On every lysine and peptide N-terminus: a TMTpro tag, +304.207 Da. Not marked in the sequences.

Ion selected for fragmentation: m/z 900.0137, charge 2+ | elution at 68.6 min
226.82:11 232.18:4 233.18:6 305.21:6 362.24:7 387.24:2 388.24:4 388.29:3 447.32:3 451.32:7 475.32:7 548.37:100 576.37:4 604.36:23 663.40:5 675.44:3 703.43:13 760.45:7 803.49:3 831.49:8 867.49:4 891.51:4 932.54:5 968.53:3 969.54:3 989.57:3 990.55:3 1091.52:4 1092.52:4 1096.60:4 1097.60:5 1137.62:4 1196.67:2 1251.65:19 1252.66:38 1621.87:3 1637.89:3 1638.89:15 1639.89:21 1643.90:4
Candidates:
* GLEVGATGFDPK (99%)
Modified residues: only the fixed ones; Calculated monoisotopic mass: 1798.0122 Da; Share of listed intensity explained: 64%; Backbone bonds with an ion: 11 of 11; Neutral mass: 1798.013 Da; Order not shown by the fragments: none
Fragment assignments: tag ion (305.21); b1 (362.24); a2 (447.32); y1 (451.32); b2 (475.32); y2 (548.37); a3 (576.37); b3 (604.36); y3 (663.40); a4 (675.44); b4 (703.43); b5 (760.45); a6 (803.49); b6 (831.49); y5 (867.49); b7 (932.54); y6 (968.53); y6 iso1 (969.54); b8 (989.57); y8 (1096.60); y8 iso1 (1097.60); b10 (1251.65)

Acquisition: enzyme=trypsin. MS instrument: Orbitrap Fusion Lumos.